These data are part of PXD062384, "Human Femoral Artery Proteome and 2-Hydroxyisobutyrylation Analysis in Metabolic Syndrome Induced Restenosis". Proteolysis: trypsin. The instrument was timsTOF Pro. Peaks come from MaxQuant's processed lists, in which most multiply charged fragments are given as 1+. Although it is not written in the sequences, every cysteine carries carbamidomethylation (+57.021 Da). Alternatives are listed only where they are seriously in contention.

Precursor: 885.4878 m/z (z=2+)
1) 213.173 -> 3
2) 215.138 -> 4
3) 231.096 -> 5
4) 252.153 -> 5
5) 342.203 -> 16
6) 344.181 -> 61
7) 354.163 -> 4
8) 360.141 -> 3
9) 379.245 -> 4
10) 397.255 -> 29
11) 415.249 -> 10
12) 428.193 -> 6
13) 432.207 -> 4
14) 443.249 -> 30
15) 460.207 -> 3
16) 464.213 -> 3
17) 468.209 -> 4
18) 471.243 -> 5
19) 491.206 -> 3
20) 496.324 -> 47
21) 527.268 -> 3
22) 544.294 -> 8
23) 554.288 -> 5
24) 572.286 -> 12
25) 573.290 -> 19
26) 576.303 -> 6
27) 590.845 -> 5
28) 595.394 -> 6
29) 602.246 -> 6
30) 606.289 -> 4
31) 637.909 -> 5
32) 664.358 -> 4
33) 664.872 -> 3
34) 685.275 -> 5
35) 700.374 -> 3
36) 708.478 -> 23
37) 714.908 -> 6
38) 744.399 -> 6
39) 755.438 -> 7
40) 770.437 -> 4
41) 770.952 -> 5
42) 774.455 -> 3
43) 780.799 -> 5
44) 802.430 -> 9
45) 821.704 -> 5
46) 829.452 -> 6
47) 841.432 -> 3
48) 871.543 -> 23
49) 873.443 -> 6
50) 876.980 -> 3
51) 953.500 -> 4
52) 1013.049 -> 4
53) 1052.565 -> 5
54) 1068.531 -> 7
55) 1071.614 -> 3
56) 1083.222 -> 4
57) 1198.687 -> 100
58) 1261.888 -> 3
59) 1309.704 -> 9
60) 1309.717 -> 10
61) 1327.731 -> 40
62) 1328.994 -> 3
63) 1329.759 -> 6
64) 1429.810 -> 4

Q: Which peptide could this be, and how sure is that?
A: {"TELVEPTEYLVVHLK": "almost certain"}

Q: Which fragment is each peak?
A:
1198.687 y10+
344.181 b3+
496.324 y4+
1327.731 y11+
443.249 b4+
397.255 y3+
708.478 y6+
871.543 y7+
342.203 internal ELV
572.286 b5+
1309.717 y11-H2O+
544.294 a5+
595.394 y5+
231.096 b2+
471.243 internal ELVE
554.288 b5-H2O+
590.845 y10-H2O++
379.245 y3-H2O+
770.437 y13++
664.358 y11++
876.980 precursor-NH3++

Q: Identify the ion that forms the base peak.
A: m/z 1198.687 is y10+: the last 10 residues (PTEYLVVHLK), charge 1+.

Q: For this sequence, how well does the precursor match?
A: m/z calculated: 885.4878. Resulting error: 0.0 ppm.